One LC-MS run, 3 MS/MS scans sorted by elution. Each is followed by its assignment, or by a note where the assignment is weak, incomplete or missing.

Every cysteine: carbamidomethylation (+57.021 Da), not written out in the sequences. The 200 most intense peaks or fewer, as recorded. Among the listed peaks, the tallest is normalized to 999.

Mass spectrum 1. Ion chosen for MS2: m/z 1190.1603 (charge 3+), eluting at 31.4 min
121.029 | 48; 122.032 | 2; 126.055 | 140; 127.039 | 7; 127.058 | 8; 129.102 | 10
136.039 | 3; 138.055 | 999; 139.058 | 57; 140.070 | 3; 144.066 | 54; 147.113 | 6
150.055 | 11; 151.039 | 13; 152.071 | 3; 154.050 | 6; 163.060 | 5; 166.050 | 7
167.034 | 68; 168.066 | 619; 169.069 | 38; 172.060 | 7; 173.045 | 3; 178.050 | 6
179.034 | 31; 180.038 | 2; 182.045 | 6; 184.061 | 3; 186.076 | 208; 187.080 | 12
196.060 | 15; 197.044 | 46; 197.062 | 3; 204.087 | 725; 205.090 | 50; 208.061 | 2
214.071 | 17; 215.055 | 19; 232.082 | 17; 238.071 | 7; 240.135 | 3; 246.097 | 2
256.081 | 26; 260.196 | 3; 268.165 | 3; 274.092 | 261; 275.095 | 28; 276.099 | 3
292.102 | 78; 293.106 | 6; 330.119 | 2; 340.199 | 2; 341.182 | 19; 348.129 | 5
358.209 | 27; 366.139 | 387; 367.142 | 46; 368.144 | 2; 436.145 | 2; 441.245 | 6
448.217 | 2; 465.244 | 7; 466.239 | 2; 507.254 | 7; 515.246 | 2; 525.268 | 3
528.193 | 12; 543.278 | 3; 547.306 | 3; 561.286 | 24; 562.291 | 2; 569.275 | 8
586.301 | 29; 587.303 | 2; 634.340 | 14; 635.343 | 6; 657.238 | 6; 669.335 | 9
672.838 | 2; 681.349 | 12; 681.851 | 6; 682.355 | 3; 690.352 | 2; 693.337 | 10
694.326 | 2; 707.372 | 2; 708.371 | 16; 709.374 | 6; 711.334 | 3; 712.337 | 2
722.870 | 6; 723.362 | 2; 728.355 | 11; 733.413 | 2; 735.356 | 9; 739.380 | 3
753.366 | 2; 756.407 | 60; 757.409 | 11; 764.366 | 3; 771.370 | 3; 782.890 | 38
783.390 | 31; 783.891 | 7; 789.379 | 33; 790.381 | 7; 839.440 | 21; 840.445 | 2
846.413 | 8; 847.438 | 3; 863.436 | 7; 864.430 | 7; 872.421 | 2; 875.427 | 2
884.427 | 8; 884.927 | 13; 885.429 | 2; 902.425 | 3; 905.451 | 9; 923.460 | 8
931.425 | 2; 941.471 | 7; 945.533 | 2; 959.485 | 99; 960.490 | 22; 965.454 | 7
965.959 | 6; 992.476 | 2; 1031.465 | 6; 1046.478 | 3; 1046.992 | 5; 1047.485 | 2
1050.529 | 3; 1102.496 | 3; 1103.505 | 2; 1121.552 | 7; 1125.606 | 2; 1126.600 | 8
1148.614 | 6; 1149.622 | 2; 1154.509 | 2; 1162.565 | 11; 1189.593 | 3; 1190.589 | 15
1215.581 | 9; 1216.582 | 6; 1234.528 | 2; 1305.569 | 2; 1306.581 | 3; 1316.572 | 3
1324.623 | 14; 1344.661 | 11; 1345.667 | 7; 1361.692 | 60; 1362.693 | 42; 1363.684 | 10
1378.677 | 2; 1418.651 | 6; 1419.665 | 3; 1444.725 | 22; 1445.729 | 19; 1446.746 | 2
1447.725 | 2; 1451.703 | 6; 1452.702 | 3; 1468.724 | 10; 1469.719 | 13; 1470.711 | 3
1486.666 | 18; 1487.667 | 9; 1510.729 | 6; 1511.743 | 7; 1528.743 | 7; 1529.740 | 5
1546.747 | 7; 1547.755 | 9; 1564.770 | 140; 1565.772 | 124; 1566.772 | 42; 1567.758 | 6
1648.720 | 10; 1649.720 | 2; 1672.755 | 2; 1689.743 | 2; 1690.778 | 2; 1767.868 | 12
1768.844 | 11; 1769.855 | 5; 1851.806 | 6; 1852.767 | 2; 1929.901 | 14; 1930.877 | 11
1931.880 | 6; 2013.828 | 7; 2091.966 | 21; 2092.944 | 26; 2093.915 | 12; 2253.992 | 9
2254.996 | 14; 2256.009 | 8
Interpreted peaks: none made
Likeliest peptide: unknown

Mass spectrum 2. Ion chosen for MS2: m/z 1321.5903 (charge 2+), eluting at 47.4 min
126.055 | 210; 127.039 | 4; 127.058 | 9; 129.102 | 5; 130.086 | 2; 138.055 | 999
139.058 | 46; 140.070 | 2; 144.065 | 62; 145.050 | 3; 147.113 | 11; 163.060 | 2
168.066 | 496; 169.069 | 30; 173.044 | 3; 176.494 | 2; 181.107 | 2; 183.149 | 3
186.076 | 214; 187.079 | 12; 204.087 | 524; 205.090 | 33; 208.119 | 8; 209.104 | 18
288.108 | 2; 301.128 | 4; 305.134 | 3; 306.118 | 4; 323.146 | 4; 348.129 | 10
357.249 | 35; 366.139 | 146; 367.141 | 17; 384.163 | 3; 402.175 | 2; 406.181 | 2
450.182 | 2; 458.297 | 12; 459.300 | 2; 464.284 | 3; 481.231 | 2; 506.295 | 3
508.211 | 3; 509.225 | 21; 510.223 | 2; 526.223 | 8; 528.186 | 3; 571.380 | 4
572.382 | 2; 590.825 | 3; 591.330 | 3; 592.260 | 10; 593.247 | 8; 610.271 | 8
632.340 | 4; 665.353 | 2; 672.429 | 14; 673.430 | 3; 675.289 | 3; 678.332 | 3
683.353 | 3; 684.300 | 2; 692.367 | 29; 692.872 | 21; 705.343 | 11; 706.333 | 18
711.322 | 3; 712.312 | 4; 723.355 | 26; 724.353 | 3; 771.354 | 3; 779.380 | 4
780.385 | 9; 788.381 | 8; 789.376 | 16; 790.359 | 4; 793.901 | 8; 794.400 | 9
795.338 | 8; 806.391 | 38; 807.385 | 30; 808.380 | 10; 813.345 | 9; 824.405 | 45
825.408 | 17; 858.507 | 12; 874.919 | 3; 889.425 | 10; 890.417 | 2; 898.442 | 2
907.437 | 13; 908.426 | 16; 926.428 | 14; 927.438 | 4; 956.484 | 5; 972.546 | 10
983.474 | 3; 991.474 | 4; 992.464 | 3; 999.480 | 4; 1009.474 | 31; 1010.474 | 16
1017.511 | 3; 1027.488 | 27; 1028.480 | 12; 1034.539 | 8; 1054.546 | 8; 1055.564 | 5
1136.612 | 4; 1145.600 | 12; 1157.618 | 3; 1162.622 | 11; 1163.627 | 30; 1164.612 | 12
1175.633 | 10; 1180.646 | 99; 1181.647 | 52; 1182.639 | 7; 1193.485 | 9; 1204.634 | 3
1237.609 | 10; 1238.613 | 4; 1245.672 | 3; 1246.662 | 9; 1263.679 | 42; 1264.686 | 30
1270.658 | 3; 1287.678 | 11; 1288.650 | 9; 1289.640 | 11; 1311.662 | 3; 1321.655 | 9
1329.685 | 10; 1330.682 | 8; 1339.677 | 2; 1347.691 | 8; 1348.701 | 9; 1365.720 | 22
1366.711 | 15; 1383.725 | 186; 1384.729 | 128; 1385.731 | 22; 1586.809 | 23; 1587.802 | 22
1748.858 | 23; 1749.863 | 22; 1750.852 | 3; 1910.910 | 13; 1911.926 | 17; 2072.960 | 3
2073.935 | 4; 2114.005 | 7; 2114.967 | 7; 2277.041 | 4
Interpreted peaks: 147.113: y1+ +K | 357.249: y3+ +PL | 458.297: y4+ +T | 672.429: y6+ +TL | 858.507: y7+ +W | 972.546: y8+ +N | 209.104: b2+ +HA | 509.225: b4+ +NW | 723.355: b6+ +TL | 824.405: b7+ +T | 129.102: y1-H2O+ | 592.260: b5-H2O+ | 705.343: b6-H2O+ | 706.333: b6-NH3+ | 806.391: b7-H2O+ | 481.231: a4+ | 138.055: HexNAc fragment | 144.065: HexNAc fragment | 168.066: HexNAc-2H2O | 186.076: HexNAc-H2O | 204.087: HexNAc | 366.139: HexHexNAc | 692.367: Y1++ | 1180.646: Y0+ | 1383.725: Y1+ | 1586.809: Y2+ | 1748.858: Y3+ | 1910.910: Y4+ | 301.128: internal-NW | 402.175: internal-NWT | 139.058: HexNAc fragment M+1 | 169.069: HexNAc-2H2O M+1 | 187.079: HexNAc-H2O M+1 | 205.090: HexNAc M+1 | 367.141: HexHexNAc M+1 | 459.300: y4+ M+1 | 673.430: y6+ M+1 | 692.872: Y1++ M+1 | 724.353: b6+ M+1 | 825.408: b7+ M+1 | 1181.647: Y0+ M+1 | 1384.729: Y1+ M+1 | 1385.731: Y1+ M+2 | 1587.802: Y2+ M+1 | 1749.863: Y3+ M+1 | 1750.852: Y3+ M+2 | 1911.926: Y4+ M+1
Likeliest peptide: HAN(HexNAc4Hex4)WTLTPLK at M+1 (very likely)
Cleavages seen: 6 of 9 | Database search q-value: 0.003 | Order not fixed by the main ion series: H1-A2, T5-L6, P8-L9

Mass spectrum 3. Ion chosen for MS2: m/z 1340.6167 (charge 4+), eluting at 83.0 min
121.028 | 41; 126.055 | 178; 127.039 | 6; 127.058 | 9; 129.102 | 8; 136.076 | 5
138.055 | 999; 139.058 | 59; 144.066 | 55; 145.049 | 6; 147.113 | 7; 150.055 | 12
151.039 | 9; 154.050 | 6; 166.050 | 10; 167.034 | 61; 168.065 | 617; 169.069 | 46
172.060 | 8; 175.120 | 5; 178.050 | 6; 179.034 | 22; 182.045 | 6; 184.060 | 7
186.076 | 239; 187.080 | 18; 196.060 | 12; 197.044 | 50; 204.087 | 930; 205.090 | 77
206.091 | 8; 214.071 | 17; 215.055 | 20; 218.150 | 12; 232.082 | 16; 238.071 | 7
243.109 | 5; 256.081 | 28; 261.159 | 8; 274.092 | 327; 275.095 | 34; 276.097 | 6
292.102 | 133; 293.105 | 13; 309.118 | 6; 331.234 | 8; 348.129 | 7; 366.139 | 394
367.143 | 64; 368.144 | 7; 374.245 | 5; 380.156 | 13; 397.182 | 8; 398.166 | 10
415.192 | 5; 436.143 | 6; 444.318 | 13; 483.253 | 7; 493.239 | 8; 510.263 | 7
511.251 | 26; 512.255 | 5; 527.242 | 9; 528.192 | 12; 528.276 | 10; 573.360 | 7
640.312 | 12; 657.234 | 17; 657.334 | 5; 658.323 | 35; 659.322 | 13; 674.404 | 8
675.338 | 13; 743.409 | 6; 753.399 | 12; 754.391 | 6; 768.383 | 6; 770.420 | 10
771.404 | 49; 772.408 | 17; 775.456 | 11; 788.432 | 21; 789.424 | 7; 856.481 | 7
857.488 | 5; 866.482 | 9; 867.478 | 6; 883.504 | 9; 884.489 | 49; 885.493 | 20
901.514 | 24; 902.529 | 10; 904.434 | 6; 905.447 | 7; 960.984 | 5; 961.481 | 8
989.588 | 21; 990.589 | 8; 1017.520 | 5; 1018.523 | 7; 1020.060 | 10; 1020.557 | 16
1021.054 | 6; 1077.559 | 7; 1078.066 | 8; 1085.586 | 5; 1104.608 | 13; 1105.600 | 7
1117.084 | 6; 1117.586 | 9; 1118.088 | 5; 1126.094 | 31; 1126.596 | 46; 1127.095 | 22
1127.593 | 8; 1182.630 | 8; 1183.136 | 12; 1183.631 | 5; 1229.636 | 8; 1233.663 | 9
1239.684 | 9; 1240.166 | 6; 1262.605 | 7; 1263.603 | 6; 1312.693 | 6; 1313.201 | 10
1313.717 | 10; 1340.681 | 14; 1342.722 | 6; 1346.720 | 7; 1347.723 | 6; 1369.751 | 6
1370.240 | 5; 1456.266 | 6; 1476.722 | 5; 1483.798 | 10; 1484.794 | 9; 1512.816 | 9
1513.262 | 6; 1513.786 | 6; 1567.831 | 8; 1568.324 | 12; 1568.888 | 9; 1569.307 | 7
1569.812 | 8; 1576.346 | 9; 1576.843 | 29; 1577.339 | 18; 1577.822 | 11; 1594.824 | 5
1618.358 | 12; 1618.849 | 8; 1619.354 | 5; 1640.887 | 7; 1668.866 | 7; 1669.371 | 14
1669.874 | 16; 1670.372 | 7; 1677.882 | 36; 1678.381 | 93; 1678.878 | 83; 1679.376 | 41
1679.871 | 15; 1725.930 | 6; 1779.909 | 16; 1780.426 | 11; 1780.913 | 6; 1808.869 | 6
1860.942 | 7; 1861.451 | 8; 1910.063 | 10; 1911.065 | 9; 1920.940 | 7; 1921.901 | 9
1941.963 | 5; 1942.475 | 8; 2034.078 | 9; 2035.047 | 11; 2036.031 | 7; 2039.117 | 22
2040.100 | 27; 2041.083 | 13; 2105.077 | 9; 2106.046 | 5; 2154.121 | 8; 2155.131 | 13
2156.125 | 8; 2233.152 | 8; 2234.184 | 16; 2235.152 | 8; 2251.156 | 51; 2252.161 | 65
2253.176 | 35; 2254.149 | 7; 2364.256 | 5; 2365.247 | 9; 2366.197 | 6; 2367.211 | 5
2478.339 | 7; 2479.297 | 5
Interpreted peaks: none made
Likeliest peptide: no peptide assigned

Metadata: The protease used was trypsin. MS/MS acquired on Q Exactive.